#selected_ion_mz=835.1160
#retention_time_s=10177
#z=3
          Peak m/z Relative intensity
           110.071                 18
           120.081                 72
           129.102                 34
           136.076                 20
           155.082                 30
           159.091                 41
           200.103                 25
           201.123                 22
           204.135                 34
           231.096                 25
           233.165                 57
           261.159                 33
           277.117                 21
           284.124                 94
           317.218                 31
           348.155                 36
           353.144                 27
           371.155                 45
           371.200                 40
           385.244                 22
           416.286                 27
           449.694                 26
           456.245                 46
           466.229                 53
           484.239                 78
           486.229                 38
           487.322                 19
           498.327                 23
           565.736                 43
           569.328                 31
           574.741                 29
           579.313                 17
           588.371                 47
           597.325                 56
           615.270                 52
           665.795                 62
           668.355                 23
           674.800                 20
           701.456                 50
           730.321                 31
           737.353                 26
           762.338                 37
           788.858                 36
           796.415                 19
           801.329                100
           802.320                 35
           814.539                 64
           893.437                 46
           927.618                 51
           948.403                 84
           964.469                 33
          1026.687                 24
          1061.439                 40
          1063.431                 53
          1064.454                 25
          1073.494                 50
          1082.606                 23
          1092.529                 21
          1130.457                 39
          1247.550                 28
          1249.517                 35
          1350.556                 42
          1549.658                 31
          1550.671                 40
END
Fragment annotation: nothing assigned
Proposed peptides: none found
Precursor neutral mass: 2502.326 Da

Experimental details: Sample organism: Dreissena rostriformis bugensis. Sample conditions: material: digestive gland. The digesting enzyme was trypsin. Instrument used: Q Exactive HF-X.